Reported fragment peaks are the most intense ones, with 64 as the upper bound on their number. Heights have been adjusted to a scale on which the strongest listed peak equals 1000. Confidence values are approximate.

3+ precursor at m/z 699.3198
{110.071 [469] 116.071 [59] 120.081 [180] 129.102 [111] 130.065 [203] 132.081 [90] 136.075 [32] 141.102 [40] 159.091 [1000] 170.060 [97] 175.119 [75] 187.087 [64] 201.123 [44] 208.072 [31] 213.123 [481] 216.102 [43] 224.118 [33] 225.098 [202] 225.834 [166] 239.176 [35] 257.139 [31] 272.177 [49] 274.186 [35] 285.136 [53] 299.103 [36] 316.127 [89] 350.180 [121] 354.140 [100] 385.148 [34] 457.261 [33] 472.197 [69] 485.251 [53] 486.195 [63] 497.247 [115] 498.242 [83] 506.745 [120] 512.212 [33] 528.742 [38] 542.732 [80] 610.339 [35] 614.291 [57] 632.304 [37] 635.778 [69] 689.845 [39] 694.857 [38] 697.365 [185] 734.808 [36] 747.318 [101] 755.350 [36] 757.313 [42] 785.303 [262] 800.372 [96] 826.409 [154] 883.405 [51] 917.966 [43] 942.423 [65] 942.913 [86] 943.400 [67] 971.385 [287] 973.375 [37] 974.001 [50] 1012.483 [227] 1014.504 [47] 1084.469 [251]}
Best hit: SHEGTSGEWIWESLFHPP
Estimated probability: 0.99
Elemental formula: C97H130N24O29
Share of listed intensity explained: 69%
Backbone bonds with an ion: 13 of 17
Source protein: AT-rich interactive domain-containing protein 2 (ARID2, Q68CP9)
Observed mass: 2094.938 Da
Peptide ends: one end was not made by the enzyme
Residues whose order the peaks leave open: S1-H2, G4-T5, S6-E8
Fragment assignments: W immonium 159.091, y2 213.123, H immonium 110.071, b9 971.385, b8 785.303, b10 1084.469, y8 1012.483, b2 225.098, y6 697.365, F immonium 120.081, y7 826.409, y3 350.180, y8(2+) 506.745, y4 497.247, b3 354.140, internal-EW 316.127, b10(2+) 542.732, b11(2+) 635.778, b16(2+) 942.423, b9(2+) 486.195, y1 116.071, internal-SLFH 485.251, internal-FH 285.136, internal-SL 201.123, a8 757.313, b13-H2O(2+) 734.808, y5 610.339, b5 512.212, internal-FH-CO 257.139

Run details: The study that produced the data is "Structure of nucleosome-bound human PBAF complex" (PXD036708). The biological source of the sample is Homo sapiens. Sample details: strain: Expi293F; material: purified recombinant PBAF complex bound to acetylated nucleosome; treatment: DSS cross-linking with ADP-BeF3. The digest was prepared with trypsin. The spectra come from Q Exactive, and fragmentation was by HCD.